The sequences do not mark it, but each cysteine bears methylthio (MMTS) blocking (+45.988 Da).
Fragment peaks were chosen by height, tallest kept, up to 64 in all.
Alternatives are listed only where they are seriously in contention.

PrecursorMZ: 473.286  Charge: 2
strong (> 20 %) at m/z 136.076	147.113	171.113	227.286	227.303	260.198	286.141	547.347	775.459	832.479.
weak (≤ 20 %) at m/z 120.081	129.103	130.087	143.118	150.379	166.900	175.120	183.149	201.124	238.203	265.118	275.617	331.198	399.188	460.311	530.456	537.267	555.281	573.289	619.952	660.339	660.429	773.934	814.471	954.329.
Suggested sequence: LGDISTVLK [very high]
Calculated mass: 944.5542 Da
Cleavages seen: 7 of 8
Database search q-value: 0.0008
Neutral mass: 944.557 Da
Identified fragments: [(129.103, "y1-H2O"), (130.087, "y1-NH3"), (143.118, "a2"), (147.113, "y1"), (171.113, "b2"), (201.124, "internal-IS"), (260.198, "y2"), (286.141, "b3"), (460.311, "y4"), (547.347, "y5"), (660.429, "y6"), (775.459, "y7"), (814.471, "y8-H2O"), (832.479, "y8")]

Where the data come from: The biological source of the sample is Arabidopsis thaliana. The sample: strain: Col-0; material: seedlings, 7-day-old; extract: streptavidin pull-down of biotinylated proteins, on-bead trypsin digest. For digestion, trypsin was used. The instrument was Orbitrap Exploris 480, and the fragmentation method was HCD.